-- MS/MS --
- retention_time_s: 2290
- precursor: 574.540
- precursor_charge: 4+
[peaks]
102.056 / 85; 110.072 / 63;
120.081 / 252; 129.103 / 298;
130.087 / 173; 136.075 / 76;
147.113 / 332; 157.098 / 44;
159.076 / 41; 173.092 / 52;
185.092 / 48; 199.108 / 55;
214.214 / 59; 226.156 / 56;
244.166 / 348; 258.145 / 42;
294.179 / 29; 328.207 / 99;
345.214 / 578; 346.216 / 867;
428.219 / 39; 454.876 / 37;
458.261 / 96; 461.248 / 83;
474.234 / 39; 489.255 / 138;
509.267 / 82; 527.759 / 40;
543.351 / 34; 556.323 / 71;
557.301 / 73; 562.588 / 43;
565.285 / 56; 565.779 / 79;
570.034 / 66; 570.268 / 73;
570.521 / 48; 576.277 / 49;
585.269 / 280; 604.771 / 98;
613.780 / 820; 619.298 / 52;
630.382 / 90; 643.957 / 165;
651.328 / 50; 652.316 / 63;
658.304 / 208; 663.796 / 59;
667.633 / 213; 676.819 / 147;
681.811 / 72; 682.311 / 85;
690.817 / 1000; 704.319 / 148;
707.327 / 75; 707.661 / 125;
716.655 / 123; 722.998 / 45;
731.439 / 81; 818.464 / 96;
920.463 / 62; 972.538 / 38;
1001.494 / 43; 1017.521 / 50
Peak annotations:
147.113 y1 +K
244.166 y2 +P
543.351 y5 +SVI
630.382 y6 +S
818.464 y8 +ST
458.261 y9 2+ +P
972.538 y10 +G
527.759 b9 2+
585.269 b10 2+ +D
613.780 b11 2+ +G
690.817 b13 2+ +PG
129.103 y1-H2O
130.087 y1-NH3
226.156 y2-H2O
651.328 b6-NH3
604.771 b11-H2O 2+
681.811 b13-H2O 2+
570.034 precursor-H2O 4+
157.098 PS-CO internal
185.092 PS internal
102.056 immonium E
682.311 b13-H2O 2+ isotope
Best candidate: RNSGRPQEEDGPGPSTSSVIPK 99%
Modifications: none | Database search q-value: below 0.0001 | Source protein: Selenoprotein S (Selenos, Q9BCZ4) | Location: 130-151 | Residues whose order the peaks leave open: R1-E9, S15-T16, S18-I20

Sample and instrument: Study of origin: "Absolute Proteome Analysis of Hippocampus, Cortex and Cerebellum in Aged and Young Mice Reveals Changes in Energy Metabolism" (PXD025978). Organism of origin: Mus musculus. The sample: strain: C57BL/10J; extract: SDS lysate, MED FASP LysC and trypsin digest. The peptides result from digestion with trypsin. Instrument used: Q Exactive HF. Fragmentation used: HCD.